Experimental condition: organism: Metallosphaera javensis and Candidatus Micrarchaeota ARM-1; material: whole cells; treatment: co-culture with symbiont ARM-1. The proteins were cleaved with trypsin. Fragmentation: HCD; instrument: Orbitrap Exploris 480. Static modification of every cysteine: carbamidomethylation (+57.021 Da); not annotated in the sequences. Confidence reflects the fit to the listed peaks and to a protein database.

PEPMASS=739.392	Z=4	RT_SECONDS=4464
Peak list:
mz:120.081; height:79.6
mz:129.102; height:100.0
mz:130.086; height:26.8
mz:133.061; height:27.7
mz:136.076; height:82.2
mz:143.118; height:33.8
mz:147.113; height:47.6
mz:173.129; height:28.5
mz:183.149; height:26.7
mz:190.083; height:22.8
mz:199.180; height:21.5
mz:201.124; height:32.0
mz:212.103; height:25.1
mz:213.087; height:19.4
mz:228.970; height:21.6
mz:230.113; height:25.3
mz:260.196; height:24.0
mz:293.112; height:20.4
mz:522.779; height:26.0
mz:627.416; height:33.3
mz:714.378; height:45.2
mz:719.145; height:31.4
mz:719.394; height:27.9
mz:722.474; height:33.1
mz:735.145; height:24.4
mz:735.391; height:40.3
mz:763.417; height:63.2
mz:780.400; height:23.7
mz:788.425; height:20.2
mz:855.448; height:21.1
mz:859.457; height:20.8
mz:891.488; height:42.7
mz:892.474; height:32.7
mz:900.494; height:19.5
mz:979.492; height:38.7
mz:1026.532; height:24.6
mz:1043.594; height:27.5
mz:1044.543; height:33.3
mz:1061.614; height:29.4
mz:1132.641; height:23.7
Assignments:
ion	m/z
y1 +K	147.11
y2 +L	260.20
y6	763.42
y9 +GIK	1061.61
y15++	855.45
y1-H2O	129.10
y1-NH3	130.09
b9-NH3	1044.54
b13-H2O++	714.38
b14-NH3++	780.40
a2	230.11
precursor-NH3++++	735.15
imm(F)	120.08
precursor-NH3++++ iso1	735.39
Hits: {"QETFVKINTIAAEMVMSGIKPMFQLK": 0.60, "another sequence or form": 0.40}